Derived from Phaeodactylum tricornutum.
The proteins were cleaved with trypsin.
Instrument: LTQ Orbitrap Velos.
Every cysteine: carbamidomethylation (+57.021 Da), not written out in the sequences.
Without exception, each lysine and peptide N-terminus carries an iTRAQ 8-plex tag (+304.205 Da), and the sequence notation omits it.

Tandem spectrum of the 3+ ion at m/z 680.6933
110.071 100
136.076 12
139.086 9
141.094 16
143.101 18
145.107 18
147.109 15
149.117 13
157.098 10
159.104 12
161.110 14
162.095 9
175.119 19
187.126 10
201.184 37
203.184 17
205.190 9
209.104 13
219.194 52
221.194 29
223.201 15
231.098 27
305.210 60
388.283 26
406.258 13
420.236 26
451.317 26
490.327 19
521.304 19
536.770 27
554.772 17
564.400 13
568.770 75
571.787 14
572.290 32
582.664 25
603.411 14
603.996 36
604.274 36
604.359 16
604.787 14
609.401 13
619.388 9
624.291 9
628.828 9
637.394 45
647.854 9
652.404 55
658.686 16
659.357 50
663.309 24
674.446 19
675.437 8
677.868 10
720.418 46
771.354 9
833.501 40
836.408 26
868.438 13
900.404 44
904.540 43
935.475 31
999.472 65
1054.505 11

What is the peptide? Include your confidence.
DM[Oxidation]GFEVHAIGKPD
ID confidence: confident
Next best: none

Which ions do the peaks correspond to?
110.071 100 imm H
136.076 12 ?
139.086 9 ?
141.094 16 ?
143.101 18 ?
145.107 18 ?
147.109 15 ?
149.117 13 ?
157.098 10 ?
159.104 12 ?
161.110 14 ?
162.095 9 ?
175.119 19 ?
187.126 10 ?
201.184 37 ?
203.184 17 ?
205.190 9 ?
209.104 13 ?
219.194 52 ?
221.194 29 ?
223.201 15 ?
231.098 27 y2
305.210 60 intact tag
388.283 26 ?
406.258 13 ?
420.236 26 b1
451.317 26 ?
490.327 19 ?
521.304 19 y7 2+
536.770 27 ?
554.772 17 ?
564.400 13 ?
568.770 75 b7 2+
571.787 14 ?
572.290 32 ?
582.664 25 ?
603.411 14 IGK internal
603.996 36 ?
604.274 36 ?
604.359 16 ?
604.787 14 ?
609.401 13 ?
619.388 9 ?
624.291 9 b3
628.828 9 ?
637.394 45 ?
647.854 9 ?
652.404 55 ?
658.686 16 ?
659.357 50 parent-CH4SO 3+
663.309 24 ?
674.446 19 AIGK internal
675.437 8 ?
677.868 10 ?
720.418 46 y4
771.354 9 b4
833.501 40 y5
836.408 26 b5-CH4SO
868.438 13 ?
900.404 44 b5
904.540 43 y6
935.475 31 b6-CH4SO
999.472 65 b6
1054.505 11 ?

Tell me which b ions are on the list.
b1, b3, b4, b5, b6 and b7.

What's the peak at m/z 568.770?
m/z: 568.770 | Ion: b7 2+ | Description: the first 7 residues (DMGFEVH), charge 2+

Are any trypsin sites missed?
Zero.

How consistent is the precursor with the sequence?
The computed m/z is 680.6942; the error is therefore -1.3 ppm.